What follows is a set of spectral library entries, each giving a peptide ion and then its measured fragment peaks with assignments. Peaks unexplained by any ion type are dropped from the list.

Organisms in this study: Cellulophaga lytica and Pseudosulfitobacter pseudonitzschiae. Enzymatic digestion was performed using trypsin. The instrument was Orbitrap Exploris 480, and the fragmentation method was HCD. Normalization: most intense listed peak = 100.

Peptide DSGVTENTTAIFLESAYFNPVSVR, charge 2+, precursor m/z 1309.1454
1813.958 -- 14 = y16
1712.932 -- 23 = y15
1641.876 -- 39 = y14
1528.783 -- 100 = y13
1381.710 -- 51 = y12
1268.626 -- 55 = y11
1236.581 -- 7 = b12
1218.566 -- 9 = b12-H2O
1139.583 -- 62 = y10
1089.509 -- 16 = b11
1072.494 -- 15 = b11-NH3
1071.484 -- 8 = b11-H2O
1052.556 -- 26 = y9
981.517 -- 47 = y8
976.425 -- 20 = b10
958.414 -- 33 = b10-H2O
905.383 -- 9 = b9
888.372 -- 6 = b9-NH3
887.379 -- 11 = b9-H2O
818.455 -- 39 = y7
804.333 -- 19 = b8
787.318 -- 8 = b8-NH3
786.325 -- 7 = b8-H2O
703.290 -- 12 = b7
671.385 -- 44 = y6
589.249 -- 8 = b6
571.239 -- 15 = b6-H2O
557.340 -- 73 = y5
460.206 -- 10 = b5
442.194 -- 7 = b5-H2O
361.219 -- 27 = y3
359.157 -- 15 = b4
345.139 -- 7 = internal TEN
331.161 -- 9 = a4
274.189 -- 9 = y2
260.087 -- 9 = b3
242.078 -- 10 = b3-H2O
175.119 -- 21 = y1
Certainty: confident, 99%

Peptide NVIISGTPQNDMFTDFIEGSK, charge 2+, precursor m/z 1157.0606
1987.900 -- 4 = y18 isotope
1986.904 -- 3 = y18
1873.833 -- 10 = y17
1729.770 -- 4 = y15
1628.735 -- 51 = y14
1403.612 -- 10 = y12
1289.575 -- 8 = y11
1174.544 -- 12 = y10
1148.550 -- 5 = precursor-NH3 2+
1043.508 -- 12 = y9
1041.997 -- 3 = y19-NH3 2+
985.453 -- 4 = y18-NH3 2+
896.436 -- 15 = y8
885.391 -- 3 = y16-NH3 2+
856.386 -- 3 = y15-H2O 2+
815.369 -- 26 = y14 2+ isotope
814.867 -- 22 = y14 2+
806.359 -- 5 = y14-NH3 2+
795.390 -- 10 = y7
733.295 -- 3 = internal PQNDMF
685.390 -- 12 = b7
680.362 -- 15 = y6
667.379 -- 6 = b7-H2O
657.392 -- 3 = a7
566.324 -- 4 = b6-H2O
533.295 -- 11 = y5
527.322 -- 7 = b5
455.187 -- 7 = internal PQND
440.288 -- 18 = b4
420.209 -- 17 = y4
402.198 -- 3 = y4-H2O
359.193 -- 6 = internal ISGT
340.163 -- 6 = internal PQN
327.203 -- 100 = b3
314.209 -- 6 = internal IIS
299.207 -- 5 = a3
291.166 -- 13 = y3
227.175 -- 5 = internal II
226.120 -- 4 = internal PQ
214.119 -- 76 = b2
199.181 -- 5 = internal II-CO
186.124 -- 38 = a2
Certainty: confident, 99%